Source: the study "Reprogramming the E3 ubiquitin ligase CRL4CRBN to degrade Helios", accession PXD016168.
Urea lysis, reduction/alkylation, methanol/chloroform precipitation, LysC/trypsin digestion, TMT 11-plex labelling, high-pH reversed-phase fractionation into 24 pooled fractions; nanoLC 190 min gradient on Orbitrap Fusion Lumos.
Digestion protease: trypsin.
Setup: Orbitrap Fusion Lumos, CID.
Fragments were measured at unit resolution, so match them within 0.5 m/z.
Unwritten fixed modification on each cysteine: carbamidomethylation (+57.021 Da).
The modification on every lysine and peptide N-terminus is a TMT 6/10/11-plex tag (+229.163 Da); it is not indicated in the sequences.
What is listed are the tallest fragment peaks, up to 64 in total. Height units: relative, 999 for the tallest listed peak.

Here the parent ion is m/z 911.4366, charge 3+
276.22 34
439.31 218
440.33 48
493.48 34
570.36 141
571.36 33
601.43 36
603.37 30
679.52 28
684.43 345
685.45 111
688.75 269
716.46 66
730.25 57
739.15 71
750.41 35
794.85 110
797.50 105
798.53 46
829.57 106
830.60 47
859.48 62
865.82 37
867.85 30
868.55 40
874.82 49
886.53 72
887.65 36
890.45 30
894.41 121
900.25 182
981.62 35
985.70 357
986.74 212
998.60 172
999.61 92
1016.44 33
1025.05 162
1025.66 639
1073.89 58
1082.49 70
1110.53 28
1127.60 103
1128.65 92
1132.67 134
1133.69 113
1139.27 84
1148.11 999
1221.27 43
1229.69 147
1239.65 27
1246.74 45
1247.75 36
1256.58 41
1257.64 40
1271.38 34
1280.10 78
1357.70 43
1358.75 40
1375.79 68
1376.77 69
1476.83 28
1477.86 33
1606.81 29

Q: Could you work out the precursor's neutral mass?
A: 2731.288 Da, i.e. (m/z − 1.00728) × 3.

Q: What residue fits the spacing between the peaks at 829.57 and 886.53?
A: gap=56.96; residue=glycine (G); residue mass=57.02

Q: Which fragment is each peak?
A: 276.22 = y2 +TR, 439.31 = y3 +Y, 570.36 = y4 +M, 684.43 = y5 +N, 797.50 = y6 +L, 998.60 = y8 +SN, 1127.60 = y9 +E, 1256.58 = y10 +E, 1357.70 = y11 +T, 601.43 = b3 +ELE, 716.46 = b4 +D, 829.57 = b5 +L, 886.53 = b6 +G, 985.70 = b7 +V, 1132.67 = b8 +F, 1246.74 = b9 +N, 1375.79 = b10 +E, 688.75 = b10++, 1476.83 = b11 +T, 739.15 = b11++, 1025.05 = b16++, 894.41 = y7-NH3, 981.62 = y8-NH3, 1110.53 = y9-NH3, 1239.65 = y10-NH3, 440.33 = y3 13C, 571.36 = y4 13C, 685.45 = y5 13C, 798.53 = y6 13C, 830.60 = b5 13C, 887.65 = b6 13C, 986.74 = b7 13C, 999.61 = y8 13C, 1128.65 = y9 13C, 1133.69 = b8 13C, 1247.75 = b9 13C, 1257.64 = y10 13C, 1376.77 = b10 13C, 1477.86 = b11 13C

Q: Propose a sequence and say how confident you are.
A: ELEDLGVFNETEESNLNMYTR
Conf.: 99%

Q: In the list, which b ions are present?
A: b3, b4, b5, b6, b7, b8, b9, b10, b11 and b16.

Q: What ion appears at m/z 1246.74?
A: Assignment for m/z 1246.74: b9, i.e. the first 9 residues (ELEDLGVFN), charge 1+.

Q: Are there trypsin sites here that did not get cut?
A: No missed sites.